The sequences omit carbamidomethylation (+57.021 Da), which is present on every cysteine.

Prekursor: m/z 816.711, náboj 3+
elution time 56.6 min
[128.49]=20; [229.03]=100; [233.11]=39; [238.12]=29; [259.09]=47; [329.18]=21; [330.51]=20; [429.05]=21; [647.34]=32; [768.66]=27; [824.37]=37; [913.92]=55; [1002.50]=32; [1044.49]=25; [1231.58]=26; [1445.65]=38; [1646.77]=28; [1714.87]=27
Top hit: KLYQGGPGGGSGGGGSGASGGPTIEEVD
Confidence: 60%
Assignments:
233.11  y2
647.34  b6
913.92  b23-H2O^2
1002.50  b11
1646.77  b21

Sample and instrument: Sample source (organism): Homo sapiens. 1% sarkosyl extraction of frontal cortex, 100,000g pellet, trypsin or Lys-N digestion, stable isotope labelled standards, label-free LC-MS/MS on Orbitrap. The sample: material: frontal cortex; clinical group: Alzheimer's disease. The proteins underwent Lys-N digestion. Acquisition details: instrument Orbitrap Eclipse, fragmentation HCD.